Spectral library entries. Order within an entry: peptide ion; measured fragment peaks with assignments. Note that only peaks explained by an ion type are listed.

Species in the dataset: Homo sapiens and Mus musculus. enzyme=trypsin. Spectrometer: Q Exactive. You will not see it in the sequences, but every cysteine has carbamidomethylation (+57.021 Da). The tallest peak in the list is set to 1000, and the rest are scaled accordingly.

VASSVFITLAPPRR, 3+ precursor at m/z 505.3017
```text
[120.081 1000] <imm. F>,
[143.119 471] <a2+>,
[171.113 300] <b2+>,
[175.119 503] <y1+>,
[462.290 95] <y8++>,
[525.328 232] <y4+>,
[535.828 97] <y9++>,
[628.877 94] <y11++>,
[672.393 475] <y12++>,
[707.910 429] <y13++>,
[810.491 86] <y7+>
```
Posterior probability: 99%